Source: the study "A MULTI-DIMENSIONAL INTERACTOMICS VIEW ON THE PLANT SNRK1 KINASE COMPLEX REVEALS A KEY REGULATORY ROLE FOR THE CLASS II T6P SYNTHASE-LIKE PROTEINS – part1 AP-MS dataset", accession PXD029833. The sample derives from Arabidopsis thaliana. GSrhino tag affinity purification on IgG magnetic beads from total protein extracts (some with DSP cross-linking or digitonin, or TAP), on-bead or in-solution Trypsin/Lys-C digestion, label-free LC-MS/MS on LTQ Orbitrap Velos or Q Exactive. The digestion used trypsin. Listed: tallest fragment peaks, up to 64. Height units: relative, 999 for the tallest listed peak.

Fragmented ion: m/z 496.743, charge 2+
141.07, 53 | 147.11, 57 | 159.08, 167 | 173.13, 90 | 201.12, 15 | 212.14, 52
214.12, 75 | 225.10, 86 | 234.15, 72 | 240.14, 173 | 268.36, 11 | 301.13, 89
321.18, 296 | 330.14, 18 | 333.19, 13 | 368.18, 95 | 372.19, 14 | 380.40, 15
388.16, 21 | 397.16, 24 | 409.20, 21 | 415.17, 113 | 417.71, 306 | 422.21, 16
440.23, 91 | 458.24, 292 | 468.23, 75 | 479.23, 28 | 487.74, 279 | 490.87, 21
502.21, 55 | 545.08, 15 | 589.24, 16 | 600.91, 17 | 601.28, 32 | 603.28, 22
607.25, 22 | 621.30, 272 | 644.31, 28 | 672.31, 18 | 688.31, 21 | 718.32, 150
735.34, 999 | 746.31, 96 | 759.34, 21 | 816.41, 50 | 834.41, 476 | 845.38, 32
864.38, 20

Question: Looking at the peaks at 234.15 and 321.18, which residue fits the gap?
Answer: A gap of 87.03 fits serine (S), residue mass 87.03.

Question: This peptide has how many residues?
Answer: A total of 9 residues.

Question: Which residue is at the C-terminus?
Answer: The residue is lysine (K).

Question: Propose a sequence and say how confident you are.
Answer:
1) GTVNYHSSK - 99%

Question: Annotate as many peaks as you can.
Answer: 141.07: b2-H2O, 147.11: y1, 159.08: b2, 173.13: TV-CO internal, 201.12: TV internal, 214.12: VN internal, 225.10: HS internal, 234.15: y2, 240.14: b3-H2O, 301.13: YH internal, 321.18: y3, 368.18: y6^2+, 372.19: b4, 388.16: YHS internal, 409.20: y7-NH3^2+, 415.17: b8-NH3^2+, 417.71: y7^2+, 440.23: y4-H2O, 458.24: y4, 468.23: y8^2+, 487.74: precursor-H2O^2+, 502.21: NYHS internal, 603.28: y5-H2O, 621.30: y5, 672.31: b6, 718.32: y6-NH3, 735.34: y6, 759.34: b7, 816.41: y7-H2O, 834.41: y7

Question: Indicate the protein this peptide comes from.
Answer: Protein MODIFIER OF SNC1 1 (MOS1, Q9SB63), residues 1115 to 1123 (other genes whose proteins hold it: 4).

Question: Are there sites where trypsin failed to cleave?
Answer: The peptide contains none.